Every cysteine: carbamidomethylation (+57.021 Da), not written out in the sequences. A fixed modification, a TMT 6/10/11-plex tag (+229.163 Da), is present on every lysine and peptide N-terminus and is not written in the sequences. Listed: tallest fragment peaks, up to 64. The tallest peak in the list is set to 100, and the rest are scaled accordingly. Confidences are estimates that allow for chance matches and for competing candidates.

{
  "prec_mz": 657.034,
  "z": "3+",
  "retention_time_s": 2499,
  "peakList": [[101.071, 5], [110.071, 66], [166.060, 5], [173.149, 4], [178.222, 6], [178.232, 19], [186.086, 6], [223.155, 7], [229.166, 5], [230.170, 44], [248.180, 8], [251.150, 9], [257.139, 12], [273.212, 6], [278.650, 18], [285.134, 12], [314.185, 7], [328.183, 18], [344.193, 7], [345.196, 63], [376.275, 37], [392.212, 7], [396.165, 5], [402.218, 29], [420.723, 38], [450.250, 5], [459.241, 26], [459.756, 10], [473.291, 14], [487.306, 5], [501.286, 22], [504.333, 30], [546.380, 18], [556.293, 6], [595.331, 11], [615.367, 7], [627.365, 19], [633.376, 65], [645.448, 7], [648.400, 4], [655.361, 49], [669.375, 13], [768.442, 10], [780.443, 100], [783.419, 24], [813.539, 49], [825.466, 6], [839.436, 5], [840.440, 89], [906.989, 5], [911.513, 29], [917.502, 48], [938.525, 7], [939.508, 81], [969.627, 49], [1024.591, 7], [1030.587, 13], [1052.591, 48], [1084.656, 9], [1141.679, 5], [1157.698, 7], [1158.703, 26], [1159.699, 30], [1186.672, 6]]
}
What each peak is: 376.275 y1 +K, 504.333 y2 +Q, 633.376 y3 +E, 780.443 y4 +F, 917.502 y5 +H, 1030.587 y6 +I, 1186.672 y8 +GV, 402.218 b2 +GD, 459.241 b3 +G, 556.293 b4 +P, 655.361 b5 +V, 783.419 b6 +Q, 840.440 b7 +G, 939.508 b8 +V, 1052.591 b9 +I, 595.331 b10^2 +H, 487.306 y2-NH3, 615.367 y3-H2O, 450.250 y5-H2O^2, 627.365 a5, 911.513 a8, 1024.591 a9, 186.086 int(QG), 223.155 int(IH-CO), 251.150 int(IH), 257.139 int(HF-CO), 285.134 int(HF), 101.071 imm(Q), 110.071 imm(H), 230.170 whole tag
Rank 1: GDGPVQGVIHFEQK, near certain, 99%
Modifications: only the fixed ones
Molecular formula: C83[13C]8H143N21[15N]2O25
Share of listed intensity explained: 64%
Backbone bonds with an ion: 12 of 13
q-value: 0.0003
Order not shown by the fragments: G1-D2

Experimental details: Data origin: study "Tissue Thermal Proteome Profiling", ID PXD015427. Material from Rattus norvegicus was analysed. The protease here was trypsin. Spectra were recorded on Q Exactive using HCD fragmentation.